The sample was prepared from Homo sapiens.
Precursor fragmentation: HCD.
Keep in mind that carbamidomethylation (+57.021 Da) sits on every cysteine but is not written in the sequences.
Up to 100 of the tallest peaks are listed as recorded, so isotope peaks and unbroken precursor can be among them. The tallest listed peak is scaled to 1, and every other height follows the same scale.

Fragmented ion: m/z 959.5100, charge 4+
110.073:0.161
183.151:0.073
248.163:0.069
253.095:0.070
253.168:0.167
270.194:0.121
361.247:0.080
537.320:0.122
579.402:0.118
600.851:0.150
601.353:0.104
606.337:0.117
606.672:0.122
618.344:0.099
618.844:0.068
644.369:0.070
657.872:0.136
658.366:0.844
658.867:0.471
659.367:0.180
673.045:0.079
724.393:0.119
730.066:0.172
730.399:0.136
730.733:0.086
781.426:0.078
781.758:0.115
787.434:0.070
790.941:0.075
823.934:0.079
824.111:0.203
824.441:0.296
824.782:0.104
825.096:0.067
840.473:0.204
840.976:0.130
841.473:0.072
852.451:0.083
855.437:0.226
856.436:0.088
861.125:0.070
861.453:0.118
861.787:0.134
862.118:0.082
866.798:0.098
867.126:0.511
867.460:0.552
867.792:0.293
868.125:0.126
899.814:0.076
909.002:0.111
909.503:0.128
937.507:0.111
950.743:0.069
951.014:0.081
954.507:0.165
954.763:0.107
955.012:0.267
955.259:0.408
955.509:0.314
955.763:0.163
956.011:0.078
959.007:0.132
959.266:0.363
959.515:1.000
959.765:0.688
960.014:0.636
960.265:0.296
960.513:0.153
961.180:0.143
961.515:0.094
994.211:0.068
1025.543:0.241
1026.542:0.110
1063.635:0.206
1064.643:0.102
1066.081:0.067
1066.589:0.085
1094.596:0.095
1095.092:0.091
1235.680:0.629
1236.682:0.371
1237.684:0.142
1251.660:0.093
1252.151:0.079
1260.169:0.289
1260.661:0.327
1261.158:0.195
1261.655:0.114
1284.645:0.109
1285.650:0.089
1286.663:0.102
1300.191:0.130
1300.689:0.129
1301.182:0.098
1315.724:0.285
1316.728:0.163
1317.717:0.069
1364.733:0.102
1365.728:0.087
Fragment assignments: 110.07: imm(H) | 248.16: y2 | 253.10: int. HD | 253.17: b2-NH3 | 270.19: b2 | 361.25: y3 | 579.40: b5 | 600.85: b11 2+ | 601.35: b11 2+ iso1 | 606.34: b17 3+ | 606.67: b17 3+ iso1 | 618.34: y11 2+ | 618.84: y11 2+ iso1 | 658.37: b12 2+ | 658.87: b12 2+ iso1 | 659.37: b12 2+ iso2 | 673.05: b19 3+ | 724.39: y6 | 730.07: b21 3+ | 730.40: b21 3+ iso1 | 730.73: b21 3+ iso2 | 781.43: b23 3+ | 781.76: b23 3+ iso1 | 790.94: b15 2+ | 823.93: y15 2+ | 824.11: b24 3+ | 824.44: b24 3+ iso1 | 824.78: b24 3+ iso2 | 840.47: b16 2+ | 840.98: b16 2+ iso1 | 841.47: b16 2+ iso2 | 852.45: y16 2+ | 855.44: y7 | 856.44: y7 iso1 | 867.13: b25 3+ | 867.46: b25 3+ iso1 | 867.79: b25 3+ iso2 | 868.13: b25 3+ iso3 | 909.00: b17 2+ | 909.50: b17 2+ iso1 | 954.51: y8 | 954.76: prec-H2O 4+ | 955.01: prec-NH3 4+ | 955.26: prec-NH3 4+ iso1 | 955.51: prec-NH3 4+ iso2 | 955.76: prec-NH3 4+ iso3 | 959.27: prec 4+ | 959.52: prec 4+ iso1 | 959.77: prec 4+ iso2 | 960.01: prec 4+ iso3 | 1025.54: y9 | 1026.54: y9 iso1 | 1063.64: b10 | 1064.64: b10 iso1 | 1066.08: b20 2+ | 1066.59: b20 2+ iso1 | 1094.60: b21 2+ | 1095.09: b21 2+ iso1 | 1235.68: y11 | 1236.68: y11 iso1 | 1237.68: y11 iso2 | 1251.66: y24-NH3 2+ | 1252.15: y24-NH3 2+ iso1 | 1260.17: y24 2+ | 1260.66: y24 2+ iso1 | 1261.16: y24 2+ iso2 | 1261.66: y24 2+ iso3 | 1300.19: b25 2+ | 1300.69: b25 2+ iso1 | 1301.18: b25 2+ iso2 | 1315.72: b12 | 1316.73: b12 iso1 | 1364.73: y12 | 1365.73: y12 iso1
Proposed peptide: LRPVLPTQSAHDPPAVHLSNGPGQEPIAVMTFDLTK at M+1
P(correct): 75%
Could also be: LRPVLPTQSAHDPPAVHLSN(deam)GPGQEPIAVMTFDLTK [10%]; none of these [15%]
The 1 Da shift has two readings: isotope or deamidation.
Protein's organism: Homo sapiens; Observed mass: 3834.011 Da (M+1 peak)